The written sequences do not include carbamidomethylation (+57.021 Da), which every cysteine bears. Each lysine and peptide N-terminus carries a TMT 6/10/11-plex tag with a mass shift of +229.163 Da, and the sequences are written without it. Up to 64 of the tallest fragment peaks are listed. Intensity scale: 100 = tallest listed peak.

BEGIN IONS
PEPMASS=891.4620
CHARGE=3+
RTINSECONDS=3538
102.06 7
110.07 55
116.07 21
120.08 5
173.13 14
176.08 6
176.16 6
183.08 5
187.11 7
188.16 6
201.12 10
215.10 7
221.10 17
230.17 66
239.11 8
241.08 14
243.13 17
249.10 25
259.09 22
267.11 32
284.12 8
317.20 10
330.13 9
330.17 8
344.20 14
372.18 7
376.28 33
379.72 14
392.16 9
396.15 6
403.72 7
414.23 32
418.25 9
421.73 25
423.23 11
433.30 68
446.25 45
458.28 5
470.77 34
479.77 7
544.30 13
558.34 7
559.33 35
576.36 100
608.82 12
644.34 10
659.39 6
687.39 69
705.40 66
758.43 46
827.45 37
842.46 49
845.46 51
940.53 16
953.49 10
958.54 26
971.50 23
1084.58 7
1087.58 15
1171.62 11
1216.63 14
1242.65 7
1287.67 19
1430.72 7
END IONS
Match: SELQASLEEAE(me)ASLEHEE(me)GK
ID confidence: fairly high
Modifications: methylation on E11 and methylation on E18
Monoisotopic mass: 2671.3594 Da
Share of listed intensity explained: 83%
Cleavages seen: 19 of 19
From protein: Myosin-4 (Myh4, Q5SX39)
Protein's organism: Mus musculus
Precursor neutral mass: 2671.364 Da
Order not fixed by the main ion series: none
Marked peaks:
  376.28 y1
  433.30 y2
  576.36 y3
  705.40 y4
  842.46 y5
  421.73 y5^2+
  971.50 y6
  1084.58 y7
  1171.62 y8
  1242.65 y9
  317.20 b1
  446.25 b2
  559.33 b3
  687.39 b4
  758.43 b5
  845.46 b6
  958.54 b7
  1087.58 b8
  1216.63 b9
  1287.67 b10
  1430.72 b11
  558.34 y3-H2O
  344.20 y4-H2O^2+
  953.49 y6-H2O
  827.45 b6-H2O
  940.53 b7-H2O
  418.25 a2
  659.39 a4
  173.13 SL-CO internal
  187.11 AE(me)-CO internal
  201.12 SL internal
  215.10 AE(me) internal
  239.11 EH-CO internal
  241.08 EE-H2O internal
  243.13 EL internal
  249.10 EH-H2O internal
  259.09 EE internal
  267.11 EH internal
  330.13 EEA internal
  330.17 SLE internal
  372.18 LEE internal
  396.15 EHE internal
  102.06 immonium E
  110.07 immonium H
  230.17 intact tag

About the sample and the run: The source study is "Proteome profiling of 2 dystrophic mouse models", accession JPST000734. The sample derives from Mus musculus. The sample: strain: C57BL/6 background; material: tibialis anterior muscle; health: mixed: healthy and Duchenne muscular dystrophy models; time: 16 weeks of age; multiplexed genotypes: wild type, mdx, mdx52 (3 mice each); fraction: IEF fraction 36. Digestion: trypsin. Spectra from Q Exactive, fragmentation method HCD.